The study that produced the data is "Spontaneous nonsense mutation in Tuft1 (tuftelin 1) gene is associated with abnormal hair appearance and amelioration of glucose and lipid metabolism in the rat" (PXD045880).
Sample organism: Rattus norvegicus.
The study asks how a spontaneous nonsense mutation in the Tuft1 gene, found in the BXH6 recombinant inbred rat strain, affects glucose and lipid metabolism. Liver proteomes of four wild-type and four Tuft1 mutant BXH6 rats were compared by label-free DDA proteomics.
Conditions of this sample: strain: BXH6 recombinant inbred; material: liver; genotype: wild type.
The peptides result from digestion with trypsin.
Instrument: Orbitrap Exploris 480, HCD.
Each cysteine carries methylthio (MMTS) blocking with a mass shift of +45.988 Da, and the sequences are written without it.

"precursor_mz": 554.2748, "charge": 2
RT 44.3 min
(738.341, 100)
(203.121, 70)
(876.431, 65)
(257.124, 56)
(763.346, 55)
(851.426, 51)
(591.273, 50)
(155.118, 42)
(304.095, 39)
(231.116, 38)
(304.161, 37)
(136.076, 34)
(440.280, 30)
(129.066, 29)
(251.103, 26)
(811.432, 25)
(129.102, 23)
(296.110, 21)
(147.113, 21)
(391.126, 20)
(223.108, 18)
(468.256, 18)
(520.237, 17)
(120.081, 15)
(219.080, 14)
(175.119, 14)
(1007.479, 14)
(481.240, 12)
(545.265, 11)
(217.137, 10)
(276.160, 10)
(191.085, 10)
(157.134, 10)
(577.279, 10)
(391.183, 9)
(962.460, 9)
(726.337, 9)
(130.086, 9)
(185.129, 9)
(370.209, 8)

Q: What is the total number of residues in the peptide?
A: A total of 10 residues.

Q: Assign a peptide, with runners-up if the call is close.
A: GAQLFATDER, near certain

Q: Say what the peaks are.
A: 120.08 F immonium; 129.07 b2; 175.12 y1; 257.12 b3; 304.16 y2; 370.21 b4; 481.24 y8-H2O++; 520.24 y4; 545.27 p-H2O++; 591.27 y5; 738.34 y6; 851.43 y7; 962.46 y8-NH3
Likely also present: VMIGESVDEK [z=2] - 147.11 y1; 231.12 b2; 391.18 y3; 577.28 y5; 763.35 y7; 876.43 y8